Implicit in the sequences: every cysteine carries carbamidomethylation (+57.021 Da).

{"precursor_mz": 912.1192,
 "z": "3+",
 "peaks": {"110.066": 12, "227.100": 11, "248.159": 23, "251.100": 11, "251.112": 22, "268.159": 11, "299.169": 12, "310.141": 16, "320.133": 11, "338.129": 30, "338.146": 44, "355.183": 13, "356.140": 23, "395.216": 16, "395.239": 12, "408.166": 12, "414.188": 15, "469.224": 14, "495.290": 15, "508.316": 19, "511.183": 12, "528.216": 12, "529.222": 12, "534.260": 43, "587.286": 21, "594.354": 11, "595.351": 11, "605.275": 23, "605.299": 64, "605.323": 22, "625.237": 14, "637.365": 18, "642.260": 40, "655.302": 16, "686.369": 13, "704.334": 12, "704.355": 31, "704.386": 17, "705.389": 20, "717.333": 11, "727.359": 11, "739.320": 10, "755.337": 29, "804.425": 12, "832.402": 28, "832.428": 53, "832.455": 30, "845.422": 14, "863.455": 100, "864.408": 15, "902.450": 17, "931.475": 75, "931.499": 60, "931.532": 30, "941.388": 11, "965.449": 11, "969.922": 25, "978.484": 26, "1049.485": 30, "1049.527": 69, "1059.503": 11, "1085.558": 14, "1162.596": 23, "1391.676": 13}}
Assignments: 227.100 internal PE; 248.159 y2; 251.112 b2; 299.169 internal AVQ; 320.133 b3-18; 338.146 b3; 495.290 internal PVAVQ; 508.316 y4; 534.260 b5; 587.286 b6-18; 605.299 b6; 637.365 y5; 686.369 b7-18; 704.386 b7; 832.428 b8; 863.455 y7; 902.450 y16^2+; 931.499 b9; 978.484 y8; 1049.485 b20^2+; 1049.527 y9; 1085.558 b11; 1162.596 y10
Match: [Acetyl]-AHSPVAVQVPGMQNNIADPEELFTK (confidence 0.99)
Modified residues: acetylation on the N-terminus | Molecular formula: C120H188N32O39S | Monoisotopic mass: 2733.3432 Da | Bond coverage: 15 of 24 | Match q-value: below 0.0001 | Protein: Serine/threonine-protein kinase 26 (STK26, Q9P289) | Location: 2-26 | Stretches of unproven order: A1-H2, P4-V5, P10-G11, M12-N15, P19-E20, L22-F23, T24-K25

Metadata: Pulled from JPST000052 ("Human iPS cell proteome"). Biological source: Homo sapiens. Recorded for this sample: strain: 201B7 (induced pluripotent stem cell line); material: cells. enzyme=trypsin. MS instrument: TripleTOF 5600.